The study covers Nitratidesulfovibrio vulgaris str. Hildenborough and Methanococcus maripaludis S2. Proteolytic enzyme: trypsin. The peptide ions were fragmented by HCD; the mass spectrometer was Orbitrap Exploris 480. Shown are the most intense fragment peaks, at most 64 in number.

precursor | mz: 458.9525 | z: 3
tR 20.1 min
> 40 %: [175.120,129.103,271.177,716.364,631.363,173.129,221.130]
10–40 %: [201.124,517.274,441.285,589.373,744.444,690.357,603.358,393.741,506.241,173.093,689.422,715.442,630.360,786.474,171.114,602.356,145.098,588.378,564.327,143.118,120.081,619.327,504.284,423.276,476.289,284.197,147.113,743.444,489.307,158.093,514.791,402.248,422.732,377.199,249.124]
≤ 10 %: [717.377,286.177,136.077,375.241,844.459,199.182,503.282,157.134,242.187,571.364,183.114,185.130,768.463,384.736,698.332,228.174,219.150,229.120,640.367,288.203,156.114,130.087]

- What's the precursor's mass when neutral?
  The expression (m/z − 1.00728) × 3 evaluates to 1373.836 Da.

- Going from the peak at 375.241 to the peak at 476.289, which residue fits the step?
  A gap of 101.048 fits threonine (T), residue mass 101.048.

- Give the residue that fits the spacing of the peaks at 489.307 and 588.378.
  Gap: 99.071 | Match: valine (V) | Residue mass: 99.068

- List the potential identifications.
  KFVTLPTVDKVK
Posterior probability: 0.99

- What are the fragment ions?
  129.10 (y1-18), 589.37 (b5), 393.74 (y7(2+)), 689.42 (y6), 786.47 (y7), 588.38 (y5), 120.08 (imm(F)), 476.29 (b4), 147.11 (y1), 489.31 (y4), 286.18 (y5-17(2+)), 375.24 (b3), 571.36 (b5-18), 768.46 (y7-18), 384.74 (y7-18(2+)), 228.17 (y2-18), 640.37 (int(PTVDKV)), 130.09 (y1-17)

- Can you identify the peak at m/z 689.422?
  Ion: y6. m/z: 689.422. Corresponds to the last 6 residues (TVDKVK), charge 1+.

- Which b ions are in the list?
  b3, b4 and b5.

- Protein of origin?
  Ribosomal silencing factor RsfS (rsfS, Q72BL7, Nitratidesulfovibrio vulgaris), residues 7 to 18.

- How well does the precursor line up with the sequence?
  Using the theoretical m/z of 458.9500, one obtains an error of +5.4 ppm.